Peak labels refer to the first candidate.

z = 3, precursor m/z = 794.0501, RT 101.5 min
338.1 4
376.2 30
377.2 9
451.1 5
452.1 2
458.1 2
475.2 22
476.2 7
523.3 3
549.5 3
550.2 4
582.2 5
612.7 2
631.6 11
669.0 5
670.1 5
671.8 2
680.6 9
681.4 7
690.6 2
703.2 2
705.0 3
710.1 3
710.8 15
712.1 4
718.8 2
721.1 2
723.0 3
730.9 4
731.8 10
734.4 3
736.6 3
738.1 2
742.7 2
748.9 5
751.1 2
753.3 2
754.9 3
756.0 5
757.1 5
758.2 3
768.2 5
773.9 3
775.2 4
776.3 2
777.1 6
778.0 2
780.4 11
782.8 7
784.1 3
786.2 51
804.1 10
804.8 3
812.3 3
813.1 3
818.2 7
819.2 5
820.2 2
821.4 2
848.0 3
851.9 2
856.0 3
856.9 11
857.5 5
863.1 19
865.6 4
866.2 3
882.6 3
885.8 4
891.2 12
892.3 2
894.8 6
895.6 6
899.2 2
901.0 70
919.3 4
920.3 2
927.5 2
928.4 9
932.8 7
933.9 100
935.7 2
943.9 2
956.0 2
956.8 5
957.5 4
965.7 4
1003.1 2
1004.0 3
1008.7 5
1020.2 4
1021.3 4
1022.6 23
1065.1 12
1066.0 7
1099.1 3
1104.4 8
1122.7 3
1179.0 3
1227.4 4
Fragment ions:
338.1: y2
780.4: y12++
631.6: b8++
680.6: b9++
731.8: b10++
856.9: b12++
804.1: b11-H2O++
891.2: b13-H2O++
Suggested sequence: [+229.1629]-ESVFENYYVTYSSMIYR (prob. 0.90)
Formula: C107[13C]4H159N22[15N]O33S
Calculated monoisotopic mass: 2379.1296 Da
Bonds covered: 6 of 16
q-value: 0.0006
Protein match: Fibroblast growth factor 13 (Fgf13, P70377)
Protein positions: 145-161
Protein's organism: Mus musculus
Measured neutral mass: 2379.128 Da

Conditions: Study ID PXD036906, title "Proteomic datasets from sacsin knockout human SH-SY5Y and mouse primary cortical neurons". Sample from Mus musculus. Peptides were produced with trypsin as the protease. Peptide fragmentation: CID. Fragment tolerance: 0.5 m/z.